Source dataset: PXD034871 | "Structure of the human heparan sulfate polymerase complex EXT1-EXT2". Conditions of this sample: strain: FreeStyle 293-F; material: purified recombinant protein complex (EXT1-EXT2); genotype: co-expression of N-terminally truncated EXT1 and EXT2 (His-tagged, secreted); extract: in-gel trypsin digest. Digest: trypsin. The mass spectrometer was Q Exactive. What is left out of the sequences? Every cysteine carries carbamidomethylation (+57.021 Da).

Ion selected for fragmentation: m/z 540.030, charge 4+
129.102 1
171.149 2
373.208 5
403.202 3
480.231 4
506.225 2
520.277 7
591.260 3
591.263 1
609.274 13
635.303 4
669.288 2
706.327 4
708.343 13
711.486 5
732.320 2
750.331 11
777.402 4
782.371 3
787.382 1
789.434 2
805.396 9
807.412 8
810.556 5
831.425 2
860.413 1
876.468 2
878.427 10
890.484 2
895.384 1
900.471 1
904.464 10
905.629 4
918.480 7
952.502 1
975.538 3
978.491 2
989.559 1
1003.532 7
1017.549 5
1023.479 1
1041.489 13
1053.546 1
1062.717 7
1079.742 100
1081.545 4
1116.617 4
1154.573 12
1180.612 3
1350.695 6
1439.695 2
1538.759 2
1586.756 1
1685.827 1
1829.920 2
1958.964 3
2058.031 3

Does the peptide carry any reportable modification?
Negative.

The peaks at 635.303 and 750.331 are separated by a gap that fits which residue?
The gap equals 115.028 and corresponds to aspartate (D), which has a residue mass of 115.027.

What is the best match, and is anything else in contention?
VVEHRADPVLYKDDFPEK
Probability correct: 0.99
Not ruled out: none

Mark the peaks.
y1-H2O at 129.102, a2 at 171.149, y3 at 373.208, HRAD internal at 480.231, KDDF internal at 506.225, y4 at 520.277, y5 at 635.303, y6-H2O at 732.320, y6 at 750.331, b7 at 807.412, y7-H2O at 860.413, a8 at 876.468, y7 at 878.427, b8 at 904.464, a9 at 975.538, b9 at 1003.532, y8-H2O at 1023.479, y8 at 1041.489, b10 at 1116.617, y9 at 1154.573, y11 at 1350.695, y15 at 1829.920, y16 at 1958.964, y17 at 2058.031

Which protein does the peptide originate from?
Exostosin-2 (EXT2, Q93063), residues 691 to 708.